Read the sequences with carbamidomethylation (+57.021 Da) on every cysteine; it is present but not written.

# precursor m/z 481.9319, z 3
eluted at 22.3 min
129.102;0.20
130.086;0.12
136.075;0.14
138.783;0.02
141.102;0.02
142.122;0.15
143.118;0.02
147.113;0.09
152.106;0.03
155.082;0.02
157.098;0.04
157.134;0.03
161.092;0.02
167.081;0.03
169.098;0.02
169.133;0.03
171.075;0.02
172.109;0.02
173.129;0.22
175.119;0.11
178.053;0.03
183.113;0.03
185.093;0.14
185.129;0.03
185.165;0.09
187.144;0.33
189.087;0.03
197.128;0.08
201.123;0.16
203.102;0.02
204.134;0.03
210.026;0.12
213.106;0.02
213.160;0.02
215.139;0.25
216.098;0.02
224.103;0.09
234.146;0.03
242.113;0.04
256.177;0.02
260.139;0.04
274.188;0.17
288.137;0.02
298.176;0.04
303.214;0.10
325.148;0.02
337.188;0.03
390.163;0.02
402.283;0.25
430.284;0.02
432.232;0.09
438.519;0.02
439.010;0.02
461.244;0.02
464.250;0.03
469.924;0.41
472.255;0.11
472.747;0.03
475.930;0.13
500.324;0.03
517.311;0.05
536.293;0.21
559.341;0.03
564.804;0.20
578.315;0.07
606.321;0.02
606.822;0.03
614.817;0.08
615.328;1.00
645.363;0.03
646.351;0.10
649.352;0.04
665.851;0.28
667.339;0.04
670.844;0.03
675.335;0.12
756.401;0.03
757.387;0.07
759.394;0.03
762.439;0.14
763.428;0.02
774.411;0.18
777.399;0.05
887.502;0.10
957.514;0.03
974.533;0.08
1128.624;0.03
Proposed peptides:
#1 ITTGPSLQEDVRK - 99%
PTMs: none
Elemental formula: C61H106N18O22
Theoretical neutral mass: 1442.7729 Da
Bond coverage: 12 of 12
Protein match: RNA-binding region RNP-1 domain-containing protein (DDB_G0285361, Q54NB4)
Precursor neutral mass: 1442.774 Da
Annotation: 615.328 = y11^2+, 187.144 = a2, 665.851 = y12^2+, 402.283 = y3, 215.139 = b2, 173.129 = internal-SL-CO, 536.293 = y9^2+, 564.804 = y10^2+, 129.102 = y1-H2O, 774.411 = y6, 201.123 = internal-SL, 185.093 = internal-PS, 475.930 = p-H2O^3+, 130.086 = y1-NH3, 303.214 = y2, 646.351 = y5, 887.502 = y7, 147.113 = y1, 224.103 = internal-GPS-H2O, 197.128 = b2-H2O, 974.533 = y8, 757.387 = y6-NH3, 517.311 = y4, 157.098 = internal-PS-CO, 298.176 = b3-H2O, 242.113 = internal-GPS, 167.081 = internal-PS-H2O, 606.822 = y11-NH3^2+, 183.113 = internal-SL-H2O, 756.401 = y6-H2O, 155.082 = internal-GP, 606.321 = y11-H2O^2+, 256.177 = internal-VR, 203.102 = internal-TT

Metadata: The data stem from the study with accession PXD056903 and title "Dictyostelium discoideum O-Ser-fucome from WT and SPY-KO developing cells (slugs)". The sample was prepared from Dictyostelium discoideum. Sample conditions: strain: AX3; genotype: wild type; treatment: immunoprecipitation with anti-O-Ser-fucose antibody; extract: anti-FOS immunoprecipitate. The peptides come from proteins digested with trypsin. Instrument: Q Exactive Plus; fragmentation: HCD.